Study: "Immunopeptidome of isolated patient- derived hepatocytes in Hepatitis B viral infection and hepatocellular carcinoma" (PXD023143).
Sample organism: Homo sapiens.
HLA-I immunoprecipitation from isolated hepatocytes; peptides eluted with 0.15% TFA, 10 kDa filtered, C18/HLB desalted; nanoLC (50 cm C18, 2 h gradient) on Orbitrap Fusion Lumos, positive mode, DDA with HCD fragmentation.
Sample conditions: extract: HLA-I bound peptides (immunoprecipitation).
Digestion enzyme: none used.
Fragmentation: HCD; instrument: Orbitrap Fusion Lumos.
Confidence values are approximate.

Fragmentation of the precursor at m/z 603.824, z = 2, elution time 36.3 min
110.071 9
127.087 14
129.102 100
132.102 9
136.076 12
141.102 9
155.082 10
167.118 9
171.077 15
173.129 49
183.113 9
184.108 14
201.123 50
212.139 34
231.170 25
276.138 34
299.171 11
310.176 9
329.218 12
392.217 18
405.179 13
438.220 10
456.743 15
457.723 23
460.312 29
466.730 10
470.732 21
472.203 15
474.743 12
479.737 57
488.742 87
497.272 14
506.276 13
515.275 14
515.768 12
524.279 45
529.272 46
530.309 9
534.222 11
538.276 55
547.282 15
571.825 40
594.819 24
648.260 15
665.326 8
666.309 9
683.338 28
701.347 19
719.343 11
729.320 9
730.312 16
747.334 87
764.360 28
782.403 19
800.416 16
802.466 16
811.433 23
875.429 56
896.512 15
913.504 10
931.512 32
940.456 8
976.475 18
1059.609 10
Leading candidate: M(ox)KEENVKTVL
Confidence in the match: 99%
Formula: C51H91N13O18S
Calculated monoisotopic mass: 1205.6326 Da
Share of listed intensity explained: 63%
Protein: Carbamoyl-phosphate synthase [ammonia], mitochondrial (CPS1, P31327)
Residues: 452-461
Protein's organism: Homo sapiens
Neutral mass: 1205.633 Da
Residues whose order the peaks leave open: none
Fragment annotation: [(132.10, "y1"), (173.13, "int(TV-CO)"), (183.11, "int(TV-H2O)"), (201.12, "int(TV)"), (212.14, "b2-CH4SO"), (231.17, "y2"), (276.14, "b2"), (329.22, "int(VKT)"), (405.18, "b3"), (438.22, "b7^2"), (460.31, "y4"), (472.20, "int(EENV)"), (479.74, "b8-H2O^2"), (488.74, "b8^2"), (529.27, "b9-H2O^2"), (530.31, "y9^2"), (534.22, "b4"), (538.28, "b9^2"), (571.83, "precursor-CH4SO^2"), (594.82, "precursor-H2O^2"), (648.26, "b5"), (683.34, "b6-CH4SO"), (719.34, "a6"), (729.32, "b6-H2O"), (730.31, "b6-NH3"), (747.33, "b6"), (802.47, "y7"), (811.43, "b7-CH4SO"), (875.43, "b7"), (913.50, "y8-H2O"), (931.51, "y8"), (976.48, "b8"), (1059.61, "y9")]